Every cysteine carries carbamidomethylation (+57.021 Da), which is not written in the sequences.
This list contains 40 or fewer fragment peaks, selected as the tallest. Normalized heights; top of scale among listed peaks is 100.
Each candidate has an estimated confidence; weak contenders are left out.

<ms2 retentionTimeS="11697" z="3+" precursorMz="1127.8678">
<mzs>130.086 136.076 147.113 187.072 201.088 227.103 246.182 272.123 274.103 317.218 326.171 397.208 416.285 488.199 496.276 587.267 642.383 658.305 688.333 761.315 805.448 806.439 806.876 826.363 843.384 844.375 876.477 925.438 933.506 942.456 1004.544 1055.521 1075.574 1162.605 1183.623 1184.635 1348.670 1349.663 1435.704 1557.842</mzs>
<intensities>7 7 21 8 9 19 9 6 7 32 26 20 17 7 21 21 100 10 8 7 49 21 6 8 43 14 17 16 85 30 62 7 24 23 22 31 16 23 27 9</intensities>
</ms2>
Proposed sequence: AEATDVANAVLDGTDCVMLSGESAAGAYPEVAVK
P(correct): 0.99
Molecular formula: C142H229N37O54S2 | Mass error: +1.9 ppm | Share of listed intensity explained: 87% | Residues whose order the peaks leave open: A1-E2, T4-D5, N8-A9, D12-L19, G21-E22, P29-E30
Explained peaks: 642.383 (y6) | 933.506 (y9) | 1004.544 (y10) | 805.448 (y7) | 843.384 (b9) | 317.218 (y3) | 942.456 (b10) | 1435.704 (y15) | 326.171 (internal-PEV) | 1075.574 (y11) | 1349.663 (y14 iso1) | 1162.605 (y12) | 587.267 (b6) | 147.113 (y1) | 496.276 (internal-PEVAV) | 397.208 (internal-PEVA) | 227.103 (internal-PE) | 876.477 (y8) | 416.285 (y4) | 1348.670 (y14) | 925.438 (b10-NH3) | 658.305 (b7) | 246.182 (y2) | 201.088 (b2) | 826.363 (b9-NH3) | 187.072 (internal-GE) | 130.086 (y1-NH3) | 136.076 (immonium Y) | 1055.521 (b11) | 488.199 (b5) | 274.103 (internal-DGT) | 272.123 (b3)

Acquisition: Enzyme used for proteolysis: trypsin. Run on Q Exactive.